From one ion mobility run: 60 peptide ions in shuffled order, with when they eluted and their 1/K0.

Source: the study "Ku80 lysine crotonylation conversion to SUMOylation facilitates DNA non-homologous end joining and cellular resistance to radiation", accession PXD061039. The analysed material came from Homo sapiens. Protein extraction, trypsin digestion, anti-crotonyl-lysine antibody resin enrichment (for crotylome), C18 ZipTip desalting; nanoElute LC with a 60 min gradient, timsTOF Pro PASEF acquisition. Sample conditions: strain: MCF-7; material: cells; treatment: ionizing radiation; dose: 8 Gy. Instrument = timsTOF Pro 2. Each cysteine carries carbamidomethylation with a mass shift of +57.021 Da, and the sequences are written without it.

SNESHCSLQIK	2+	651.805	6.0	0.988
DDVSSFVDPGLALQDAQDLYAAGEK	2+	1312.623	80.8	1.340
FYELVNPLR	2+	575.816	50.0	0.906
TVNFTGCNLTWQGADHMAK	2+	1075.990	39.8	1.253
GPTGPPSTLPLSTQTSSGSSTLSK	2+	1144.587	35.7	1.256
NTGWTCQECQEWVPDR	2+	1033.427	36.8	1.156
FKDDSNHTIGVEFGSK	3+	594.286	17.7	0.852
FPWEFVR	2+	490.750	54.4	0.854
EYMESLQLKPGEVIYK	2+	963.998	45.8	1.189
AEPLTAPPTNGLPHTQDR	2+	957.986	23.9	1.140
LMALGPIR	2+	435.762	34.8	0.791
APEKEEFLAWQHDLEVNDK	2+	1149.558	42.7	1.290
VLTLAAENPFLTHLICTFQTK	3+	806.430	82.5	0.946
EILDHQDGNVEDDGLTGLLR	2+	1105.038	54.2	1.234
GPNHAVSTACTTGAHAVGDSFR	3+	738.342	13.2	0.997
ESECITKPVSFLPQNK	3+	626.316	34.3	0.837
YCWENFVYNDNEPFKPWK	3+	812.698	67.0	0.979
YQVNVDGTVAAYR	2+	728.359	31.6	0.998
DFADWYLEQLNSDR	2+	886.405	75.3	1.102
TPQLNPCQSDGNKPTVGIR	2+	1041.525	20.8	1.196
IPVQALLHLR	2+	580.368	44.5	0.952
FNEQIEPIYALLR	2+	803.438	74.4	1.060
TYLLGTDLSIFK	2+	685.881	73.4	1.011
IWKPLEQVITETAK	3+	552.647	51.8	0.896
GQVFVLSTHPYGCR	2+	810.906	29.5	1.098
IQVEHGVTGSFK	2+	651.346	13.3	0.974
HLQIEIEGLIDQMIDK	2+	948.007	79.5	1.163
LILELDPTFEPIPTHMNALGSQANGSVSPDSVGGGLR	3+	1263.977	78.2	1.137
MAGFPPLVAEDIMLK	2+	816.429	79.2	1.122
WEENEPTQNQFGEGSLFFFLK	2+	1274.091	82.8	1.288
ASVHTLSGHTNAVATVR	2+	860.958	7.6	1.106
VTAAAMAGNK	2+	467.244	4.8	0.796
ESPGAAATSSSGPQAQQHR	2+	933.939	5.2	1.168
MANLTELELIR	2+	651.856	57.6	0.958
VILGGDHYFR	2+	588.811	24.3	0.965
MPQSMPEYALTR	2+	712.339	33.3	0.997
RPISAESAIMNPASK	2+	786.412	17.9	1.044
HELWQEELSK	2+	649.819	23.5	0.951
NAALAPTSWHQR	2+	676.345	12.6	1.006
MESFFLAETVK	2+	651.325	57.3	0.958
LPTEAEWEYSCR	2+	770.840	31.8	1.031
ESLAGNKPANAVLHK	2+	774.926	7.7	1.039
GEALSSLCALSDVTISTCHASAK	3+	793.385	51.6	1.002
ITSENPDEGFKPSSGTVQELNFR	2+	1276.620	39.9	1.304
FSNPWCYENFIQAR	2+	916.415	63.2	1.133
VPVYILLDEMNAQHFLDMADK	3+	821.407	81.9	0.953
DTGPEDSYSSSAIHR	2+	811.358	10.5	1.062
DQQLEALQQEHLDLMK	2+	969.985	46.4	1.194
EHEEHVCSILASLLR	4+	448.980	55.4	0.787
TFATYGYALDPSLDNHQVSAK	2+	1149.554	44.2	1.320
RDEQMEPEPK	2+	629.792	1.1	0.911
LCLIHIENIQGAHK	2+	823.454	29.8	1.092
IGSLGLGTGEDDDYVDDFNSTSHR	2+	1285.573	48.3	1.283
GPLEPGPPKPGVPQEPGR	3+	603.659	21.8	0.830
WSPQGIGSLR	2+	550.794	32.0	0.869
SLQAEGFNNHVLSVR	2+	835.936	30.1	1.125
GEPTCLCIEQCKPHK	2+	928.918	10.0	1.126
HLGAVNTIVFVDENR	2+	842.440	39.0	1.072
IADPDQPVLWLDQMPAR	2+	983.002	68.9	1.152
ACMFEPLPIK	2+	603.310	50.4	0.919